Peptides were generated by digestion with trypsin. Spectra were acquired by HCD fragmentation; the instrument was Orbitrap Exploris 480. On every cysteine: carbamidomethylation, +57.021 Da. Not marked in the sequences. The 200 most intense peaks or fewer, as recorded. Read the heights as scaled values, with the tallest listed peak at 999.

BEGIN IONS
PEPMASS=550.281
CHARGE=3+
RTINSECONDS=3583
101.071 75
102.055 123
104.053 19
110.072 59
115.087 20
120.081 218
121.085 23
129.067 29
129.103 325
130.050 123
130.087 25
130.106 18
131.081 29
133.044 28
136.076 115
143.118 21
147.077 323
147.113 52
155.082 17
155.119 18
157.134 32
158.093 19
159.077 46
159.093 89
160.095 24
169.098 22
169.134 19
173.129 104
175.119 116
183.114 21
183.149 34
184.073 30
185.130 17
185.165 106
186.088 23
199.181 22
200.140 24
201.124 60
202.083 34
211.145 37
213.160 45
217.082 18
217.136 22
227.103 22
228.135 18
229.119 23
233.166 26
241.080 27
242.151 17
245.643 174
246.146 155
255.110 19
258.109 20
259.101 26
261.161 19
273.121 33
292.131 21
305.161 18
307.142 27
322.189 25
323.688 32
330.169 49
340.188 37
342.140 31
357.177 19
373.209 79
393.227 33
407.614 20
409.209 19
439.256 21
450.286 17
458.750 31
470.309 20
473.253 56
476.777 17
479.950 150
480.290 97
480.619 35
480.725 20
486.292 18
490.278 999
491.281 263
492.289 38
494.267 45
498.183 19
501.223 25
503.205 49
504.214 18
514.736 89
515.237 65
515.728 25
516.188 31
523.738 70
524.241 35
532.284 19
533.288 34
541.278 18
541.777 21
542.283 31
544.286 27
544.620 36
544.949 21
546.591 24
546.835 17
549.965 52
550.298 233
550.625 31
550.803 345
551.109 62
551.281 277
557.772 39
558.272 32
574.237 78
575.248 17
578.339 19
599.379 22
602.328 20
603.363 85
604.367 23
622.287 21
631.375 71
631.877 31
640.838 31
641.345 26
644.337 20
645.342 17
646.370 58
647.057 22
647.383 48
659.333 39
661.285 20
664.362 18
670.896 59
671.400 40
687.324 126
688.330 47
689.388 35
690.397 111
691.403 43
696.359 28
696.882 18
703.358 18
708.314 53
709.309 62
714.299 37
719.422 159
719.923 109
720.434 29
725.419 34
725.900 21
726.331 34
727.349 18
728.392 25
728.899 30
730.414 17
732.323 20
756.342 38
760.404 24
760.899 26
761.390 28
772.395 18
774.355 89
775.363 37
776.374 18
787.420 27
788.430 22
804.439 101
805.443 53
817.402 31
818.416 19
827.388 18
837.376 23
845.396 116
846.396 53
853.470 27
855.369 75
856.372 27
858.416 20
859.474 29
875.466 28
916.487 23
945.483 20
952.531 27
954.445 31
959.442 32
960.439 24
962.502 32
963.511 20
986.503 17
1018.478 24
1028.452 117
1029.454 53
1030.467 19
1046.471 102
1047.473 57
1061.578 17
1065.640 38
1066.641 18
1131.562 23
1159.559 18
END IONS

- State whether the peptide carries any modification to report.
  No, there is none to report.

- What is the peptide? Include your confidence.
  1. ACRDAISANSIPAFR [0.99]

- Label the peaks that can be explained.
  175.119 -> y1, 322.189 -> y2, 393.227 -> y3, 490.278 -> y4, 245.643 -> y4^2, 603.363 -> y5, 690.397 -> y6, 804.439 -> y7, 875.466 -> y8, 962.502 -> y9, 503.205 -> b4, 574.237 -> b5, 687.324 -> b6, 774.355 -> b7, 845.396 -> b8, 959.442 -> b9, 1046.471 -> b10, 523.738 -> b10^2, 1159.559 -> b11, 158.093 -> y1-17, 305.161 -> y2-17, 473.253 -> y4-17, 787.420 -> y7-17, 945.483 -> y9-17, 756.342 -> b7-18, 827.388 -> b8-18, 1028.452 -> b10-18, 514.736 -> b10-18^2, 659.333 -> a6, 817.402 -> a8, 1018.478 -> a10, 1131.562 -> a11, 131.081 -> SA-28 internal, 157.134 -> AI-28 internal, 159.077 -> SA internal, 169.098 -> PA internal, 173.129 -> IS-28 internal, 183.114 -> IS-18 internal, 183.149 -> IP-28 internal, 184.073 -> NS-18 internal, 185.130 -> AI internal, 186.088 -> AN internal, 201.124 -> IS internal, 202.083 -> NS internal, 211.145 -> IP internal, 255.110 -> SAN-18 internal, 273.121 -> SAN internal, 120.081 -> imm. F, 133.044 -> imm. C(cam), 121.085 -> imm. F M+1, 491.281 -> y4 M+1, 492.289 -> y4 M+2, 504.214 -> b4 M+1, 515.237 -> b10-18^2 M+1, 524.241 -> b10^2 M+1, 604.367 -> y5 M+1, 688.330 -> b6 M+1, 691.403 -> y6 M+1, 775.363 -> b7 M+1, 788.430 -> y7-17 M+1, 805.443 -> y7 M+1, 846.396 -> b8 M+1, 960.439 -> b9 M+1, 963.511 -> y9 M+1, 1029.454 -> b10-18 M+1, 1030.467 -> b10-18 M+2, 1047.473 -> b10 M+1

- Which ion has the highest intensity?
  m/z 490.278, ion y4, the last 4 residues (PAFR), charge 1+.

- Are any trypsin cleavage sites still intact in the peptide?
  1 skipped, after R3.

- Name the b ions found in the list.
  b4, b5, b6, b7, b8, b9, b10 and b11.

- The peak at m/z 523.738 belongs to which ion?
  You are looking at b10^2 at m/z 523.738, which corresponds to the first 10 residues (ACRDAISANS), charge 2+.